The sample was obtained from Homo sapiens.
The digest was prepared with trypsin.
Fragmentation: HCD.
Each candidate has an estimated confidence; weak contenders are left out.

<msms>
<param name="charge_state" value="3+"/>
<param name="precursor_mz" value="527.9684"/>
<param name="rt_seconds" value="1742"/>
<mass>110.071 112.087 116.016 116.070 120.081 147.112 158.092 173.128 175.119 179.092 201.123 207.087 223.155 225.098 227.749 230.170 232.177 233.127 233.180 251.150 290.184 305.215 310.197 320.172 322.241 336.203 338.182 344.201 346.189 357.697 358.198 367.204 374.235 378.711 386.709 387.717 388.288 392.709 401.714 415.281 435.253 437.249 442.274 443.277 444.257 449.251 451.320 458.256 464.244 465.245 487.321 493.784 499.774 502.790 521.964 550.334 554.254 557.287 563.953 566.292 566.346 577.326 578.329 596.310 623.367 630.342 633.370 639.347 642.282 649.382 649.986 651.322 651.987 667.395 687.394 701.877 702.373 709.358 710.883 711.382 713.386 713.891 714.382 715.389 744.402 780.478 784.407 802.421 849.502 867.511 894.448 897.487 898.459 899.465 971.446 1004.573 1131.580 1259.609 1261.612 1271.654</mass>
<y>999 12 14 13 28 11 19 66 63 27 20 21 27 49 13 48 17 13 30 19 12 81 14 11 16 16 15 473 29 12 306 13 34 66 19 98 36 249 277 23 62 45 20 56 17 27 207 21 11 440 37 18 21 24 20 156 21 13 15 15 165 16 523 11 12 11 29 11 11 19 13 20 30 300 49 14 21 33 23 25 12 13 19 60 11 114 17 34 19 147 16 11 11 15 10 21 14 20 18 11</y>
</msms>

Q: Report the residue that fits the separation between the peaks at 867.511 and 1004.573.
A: The peaks are 137.062 apart, matching histidine (H) with residue mass 137.059.

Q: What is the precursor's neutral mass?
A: The calculation (m/z − 1.00728) × 3 returns 1580.883 Da.

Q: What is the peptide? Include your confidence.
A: [+304.2071]-C[+57.0215]LHSLTDK[+304.2071]
Confidence: 0.99
Alternatives: n/a

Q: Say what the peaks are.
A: 110.07 [immonium H], 173.13 [internal SL-CO], 201.12 [internal SL], 207.09 [internal HS-H2O], 223.16 [internal LH-CO], 225.10 [internal HS], 251.15 [internal LH], 305.22 [intact tag], 320.17 [internal LHS-H2O], 338.18 [internal LHS], 358.20 [b3²⁺], 392.71 [b4-H2O²⁺], 401.71 [b4²⁺], 437.25 [a1], 449.25 [b5-H2O²⁺], 451.32 [y1], 458.26 [b5²⁺], 465.25 [b1], 493.78 [y6-H2O²⁺], 499.77 [b6-H2O²⁺], 502.79 [y6²⁺], 521.96 [p-H2O³⁺], 550.33 [a2], 557.29 [b7-H2O²⁺], 566.29 [b7²⁺], 566.35 [y2], 578.33 [b2], 649.38 [y3-H2O], 667.40 [y3], 687.39 [a3], 715.39 [b3], 780.48 [y4], 784.41 [b4-H2O], 802.42 [b4], 849.50 [y5-H2O], 867.51 [y5], 897.49 [b5-H2O], 1004.57 [y6], 1131.58 [b7]